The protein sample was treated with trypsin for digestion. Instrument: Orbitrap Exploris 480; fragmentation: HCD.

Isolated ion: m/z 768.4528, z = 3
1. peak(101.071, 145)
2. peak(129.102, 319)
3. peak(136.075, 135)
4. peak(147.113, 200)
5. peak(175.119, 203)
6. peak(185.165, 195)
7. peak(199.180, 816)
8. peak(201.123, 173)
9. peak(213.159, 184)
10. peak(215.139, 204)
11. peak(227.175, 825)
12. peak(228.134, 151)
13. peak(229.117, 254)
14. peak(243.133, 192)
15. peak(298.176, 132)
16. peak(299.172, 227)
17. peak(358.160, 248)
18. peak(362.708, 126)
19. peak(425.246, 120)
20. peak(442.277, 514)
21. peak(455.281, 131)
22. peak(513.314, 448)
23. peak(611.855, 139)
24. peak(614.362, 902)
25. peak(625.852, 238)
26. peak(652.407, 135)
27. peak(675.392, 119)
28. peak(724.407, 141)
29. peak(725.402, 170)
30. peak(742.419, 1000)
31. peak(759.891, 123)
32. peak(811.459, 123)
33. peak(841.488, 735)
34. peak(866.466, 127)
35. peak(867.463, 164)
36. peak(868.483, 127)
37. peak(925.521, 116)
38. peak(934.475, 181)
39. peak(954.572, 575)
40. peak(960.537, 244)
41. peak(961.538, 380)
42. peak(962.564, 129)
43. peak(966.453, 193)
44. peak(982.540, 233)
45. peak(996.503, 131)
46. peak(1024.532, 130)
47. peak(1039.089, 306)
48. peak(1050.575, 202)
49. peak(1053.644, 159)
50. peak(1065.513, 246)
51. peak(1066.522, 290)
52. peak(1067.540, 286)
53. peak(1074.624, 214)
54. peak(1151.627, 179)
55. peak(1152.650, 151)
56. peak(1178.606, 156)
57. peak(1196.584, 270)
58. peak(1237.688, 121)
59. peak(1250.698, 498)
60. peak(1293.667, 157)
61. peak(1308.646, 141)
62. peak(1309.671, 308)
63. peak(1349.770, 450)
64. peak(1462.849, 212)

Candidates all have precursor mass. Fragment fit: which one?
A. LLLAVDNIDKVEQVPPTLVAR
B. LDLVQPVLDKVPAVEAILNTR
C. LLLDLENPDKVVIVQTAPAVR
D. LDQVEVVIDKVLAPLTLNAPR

C, sequence LLLDLENPDKVVIVQTAPAVR.

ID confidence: near certain, 98%
Ions assigned: imm(Q) at 101.07 | y_1 at 175.12 | internal VI-CO at 185.17 | a_2 at 199.18 | internal LD-CO at 201.12 | internal VI at 213.16 | internal LE-CO at 215.14 | b_2 at 227.18 | internal VQ at 228.13 | internal LD at 229.12 | internal LE at 243.13 | y_6-NH3++ at 299.17 | internal DLE at 358.16 | y_7-H2O++ at 362.71 | y_4-NH3 at 425.25 | y_4 at 442.28 | b_4 at 455.28 | y_5 at 513.31 | y_6 at 614.36 | b_11++ at 625.85 | internal PDKVVI at 652.41 | b_12++ at 675.39 | y_7-H2O at 724.41 | y_7 at 742.42 | b_7 at 811.46 | y_8 at 841.49 | y_16++ at 868.48 | y_9 at 954.57 | y_18++ at 982.54 | y_19++ at 1039.09 | y_10 at 1053.64 | b_10 at 1151.63 | b_11 at 1250.70 | b_12 at 1349.77 | b_13 at 1462.85